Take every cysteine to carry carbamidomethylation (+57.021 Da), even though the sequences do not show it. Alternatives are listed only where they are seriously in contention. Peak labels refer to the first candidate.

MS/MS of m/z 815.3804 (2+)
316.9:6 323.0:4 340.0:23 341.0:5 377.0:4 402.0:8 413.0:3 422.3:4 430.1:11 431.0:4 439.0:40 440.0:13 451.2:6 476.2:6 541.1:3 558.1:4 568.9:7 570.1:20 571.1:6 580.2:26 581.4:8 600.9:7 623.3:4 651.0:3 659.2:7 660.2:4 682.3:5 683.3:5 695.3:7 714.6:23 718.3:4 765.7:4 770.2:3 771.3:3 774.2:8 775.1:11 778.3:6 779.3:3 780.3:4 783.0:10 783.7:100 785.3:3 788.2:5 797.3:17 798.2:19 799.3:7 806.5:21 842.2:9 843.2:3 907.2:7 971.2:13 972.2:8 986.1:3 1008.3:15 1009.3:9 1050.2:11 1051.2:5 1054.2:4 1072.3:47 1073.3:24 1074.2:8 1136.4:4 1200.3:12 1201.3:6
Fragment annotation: b3 = 316.9, a4 = 402.0, b4-NH3 = 413.0, b4 = 430.1, b4 isotope = 431.0, y3 = 451.2, b5-NH3 = 541.1, b5 = 558.1, y4 = 580.2, b6 = 659.2, b6 isotope = 660.2, y5 = 695.3, b7-H2O = 770.2, b7 = 788.2, p-H2O^2+ = 806.5, y6 = 842.2, y6 isotope = 843.2, y7 = 971.2, y7 isotope = 972.2, b9 = 1050.2, b9 isotope = 1051.2, y8-H2O = 1054.2, y8 = 1072.3, y8 isotope = 1073.3, y9 = 1200.3, y9 isotope = 1201.3
Likeliest peptide: SDNLKTEM(ox)DEYIR (confidence 99%)
Modifications: oxidation on M8 | Monoisotopic mass: 1628.7352 Da | Bond coverage: 8 of 12 | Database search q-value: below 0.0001 | Protein's organism: Escherichia coli | Precursor neutral mass: 1628.746 Da

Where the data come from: The origin of the sample is Escherichia coli. The study compares the proteome of Escherichia coli in exponential growth in LB with cells that were suddenly shifted to carbon-free M9 salts for 4 hours. Each condition has two biological replicates, analysed label-free. Conditions of this sample: material: cells. The protease here was trypsin. These are CID spectra acquired on LTQ Orbitrap Elite. Fragment tolerance: 0.5 m/z.